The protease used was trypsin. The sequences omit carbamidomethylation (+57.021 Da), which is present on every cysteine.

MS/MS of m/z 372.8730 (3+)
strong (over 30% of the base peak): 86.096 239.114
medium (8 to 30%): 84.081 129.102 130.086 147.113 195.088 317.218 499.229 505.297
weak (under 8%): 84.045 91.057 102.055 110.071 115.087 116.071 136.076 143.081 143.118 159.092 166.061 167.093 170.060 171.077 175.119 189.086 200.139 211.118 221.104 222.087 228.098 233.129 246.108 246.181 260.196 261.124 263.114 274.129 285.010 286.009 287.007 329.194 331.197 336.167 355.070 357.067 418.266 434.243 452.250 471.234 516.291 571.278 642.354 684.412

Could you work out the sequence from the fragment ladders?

A neutral mass of 1115.597 Da follows from the precursor at m/z 372.8730 with charge 3+.

y series (read from the C-terminus; start 19.018, water plus a proton):
y1 147.113: +128.095 = K
y2 260.196: +113.083 = L/I
y3 317.218: +57.022 = G
y4 418.266: +101.048 = T
y5 505.297: +87.031 = S
Going from the last y ion to the whole peptide (MH+): 611.31 = an open gap

b ladder as read from the N-terminus, with a proton (1.007) as the base:
b2 239.114: +238.107 = maybe H + T; order not shown
b3 336.167: +97.053 = P
b4 499.229: +163.062 = Y

Given the precursor mass, the b ion at 499.229 and the y ion at 505.297 break bonds that are 113.09 apart: L/I

What the steps support is <238.107>PYLSTGLK; they leave the rest open. Leu and Ile weigh the same, so both are written L.

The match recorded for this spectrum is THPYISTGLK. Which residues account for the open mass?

Gap 238.107 -> TH (238.107)
Calculated mass 1115.598 Da; observed 1115.597 Da.

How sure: almost certain
What each peak is: y(1) = 147.113, y(2) = 260.196, y(3) = 317.218, y(4) = 418.266, y(5) = 505.297, b(2) = 239.114, b(3) = 336.167, b(4) = 499.229, y(1)-H2O = 129.102, y(1)-NH3 = 130.086, b(2)-H2O = 221.104, a(2) = 211.118, a(4) = 471.234, internal-ST-H2O = 171.077, internal-ST = 189.086, internal-STG-H2O = 228.098, internal-PY-CO = 233.129, internal-STG = 246.108, internal-PY = 261.124, K-NH3 immonium = 84.081, L/I immonium = 86.096, H immonium = 110.071, Y immonium = 136.076